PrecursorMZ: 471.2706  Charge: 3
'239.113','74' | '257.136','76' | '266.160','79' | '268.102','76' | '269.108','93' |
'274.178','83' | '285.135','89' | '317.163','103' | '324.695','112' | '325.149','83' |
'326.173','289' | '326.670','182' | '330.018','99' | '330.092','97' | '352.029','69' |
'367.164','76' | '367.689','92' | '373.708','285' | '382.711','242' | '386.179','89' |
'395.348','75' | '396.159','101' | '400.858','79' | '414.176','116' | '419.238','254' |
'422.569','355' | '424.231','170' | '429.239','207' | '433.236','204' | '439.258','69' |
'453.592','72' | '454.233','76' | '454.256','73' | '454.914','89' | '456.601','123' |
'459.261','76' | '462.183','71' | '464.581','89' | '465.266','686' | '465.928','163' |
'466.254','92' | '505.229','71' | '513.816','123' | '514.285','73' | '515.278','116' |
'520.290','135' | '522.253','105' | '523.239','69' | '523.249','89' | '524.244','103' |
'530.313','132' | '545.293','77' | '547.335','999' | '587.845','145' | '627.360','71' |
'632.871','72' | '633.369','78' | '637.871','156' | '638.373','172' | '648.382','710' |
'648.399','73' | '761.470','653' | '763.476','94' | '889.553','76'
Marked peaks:
ion	m/z
y4	547.335
y5 +T	648.382
y5++	324.695
y6 +L	761.470
y7 +K	889.553
y8++ +H	513.816
y10++ +TF	637.871
b2 +HT	239.113
b3 +F	386.179
b4 +H	523.239
b5++ +K	326.173
b6++ +L	382.711
b7++ +T	433.236
y4-NH3	530.313
b4-H2O	505.229
b5-H2O++	317.163
b6-H2O++	373.708
b7-H2O++	424.231
prec-H2O+++	465.266
internal HK	266.160
internal FH	285.135
internal LTPF	459.261
y10++ isotope	638.373
Candidates, best first:
1. HTFHKLTPFRK (0.99)
PTMs: none; Intensity explained: 56%; Backbone bonds with an ion: 7 of 10; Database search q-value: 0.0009; Protein match: Spermatogenesis-associated protein 13 (Spata13, Q5DU57); Taxon: Mus musculus; Measured neutral mass: 1410.790 Da; Order taken from the database: P8-K11

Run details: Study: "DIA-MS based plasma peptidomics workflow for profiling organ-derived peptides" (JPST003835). The sample was prepared from Mus musculus. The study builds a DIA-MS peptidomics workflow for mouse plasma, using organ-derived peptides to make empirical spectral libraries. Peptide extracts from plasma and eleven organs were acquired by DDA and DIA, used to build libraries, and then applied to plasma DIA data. Experimental condition: material: kidney; extract: endogenous peptide extract. Peptides analyzed as is, no protease digest. For these measurements the instrument was timsTOF HT.